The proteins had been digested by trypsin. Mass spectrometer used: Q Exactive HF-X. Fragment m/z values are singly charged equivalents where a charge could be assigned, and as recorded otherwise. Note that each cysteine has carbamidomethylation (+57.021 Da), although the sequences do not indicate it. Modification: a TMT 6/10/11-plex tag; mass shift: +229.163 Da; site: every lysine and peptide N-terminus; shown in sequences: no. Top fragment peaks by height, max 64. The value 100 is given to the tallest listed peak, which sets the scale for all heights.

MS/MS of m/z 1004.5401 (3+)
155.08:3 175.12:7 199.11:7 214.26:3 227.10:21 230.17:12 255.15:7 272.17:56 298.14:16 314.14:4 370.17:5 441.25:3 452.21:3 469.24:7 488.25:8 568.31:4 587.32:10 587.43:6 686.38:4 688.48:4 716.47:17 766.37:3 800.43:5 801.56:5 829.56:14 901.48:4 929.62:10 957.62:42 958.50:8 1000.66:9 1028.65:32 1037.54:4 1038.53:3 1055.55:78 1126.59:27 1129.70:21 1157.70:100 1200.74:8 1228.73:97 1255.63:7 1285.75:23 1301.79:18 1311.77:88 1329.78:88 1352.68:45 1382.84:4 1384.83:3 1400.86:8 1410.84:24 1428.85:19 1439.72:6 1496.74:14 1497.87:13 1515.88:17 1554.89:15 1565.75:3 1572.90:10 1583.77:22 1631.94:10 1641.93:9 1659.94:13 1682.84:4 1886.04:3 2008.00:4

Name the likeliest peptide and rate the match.
KELQAEATVSGSPEAPGTNVVSEPR
Probability correct: 0.99
Next best: none

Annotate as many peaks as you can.
175.12 is y1, 272.17 is y2, 488.25 is y4, 587.32 is y5, 686.38 is y6, 800.43 is y7, 901.48 is y8, 958.50 is y9, 1055.55 is y10, 1126.59 is y11, 1255.63 is y12, 1352.68 is y13, 1439.72 is y14, 1496.74 is y15, 1583.77 is y16, 1682.84 is y17, 587.43 is b1, 716.47 is b2, 829.56 is b3, 957.62 is b4, 1028.65 is b5, 1157.70 is b6, 1228.73 is b7, 1329.78 is b8, 1428.85 is b9, 1515.88 is b10, 1572.90 is b11, 1659.94 is b12, 1886.04 is b14, 255.15 is y2-NH3, 1037.54 is y10-H2O, 1038.53 is y10-NH3, 1565.75 is y16-H2O, 1311.77 is b8-H2O, 1410.84 is b9-H2O, 1497.87 is b10-H2O, 1554.89 is b11-H2O, 1641.93 is b12-H2O, 688.48 is a2, 801.56 is a3, 929.62 is a4, 1000.66 is a5, 1129.70 is a6, 1200.74 is a7, 1301.79 is a8, 1400.86 is a9, 1631.94 is a12, 155.08 is int PG, 199.11 is int PE-CO, 227.10 is int PE, 298.14 is int PEA, 314.14 is int SPE, 370.17 is int PGTN, 452.21 is int PEAPG, 469.24 is int PGTNV, 568.31 is int PGTNVV, 230.17 is tag ion

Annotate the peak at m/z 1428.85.
The ion observed at m/z 1428.85 is b9. It represents the first 9 residues (KELQAEATV), charge 1+.

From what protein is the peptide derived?
UBX domain-containing protein 6 (UBXN6, Q9BZV1), residues 85 to 109.

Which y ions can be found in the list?
y1, y2, y4, y5, y6, y7, y8, y9, y10, y11, y12, y13, y14, y15, y16 and y17.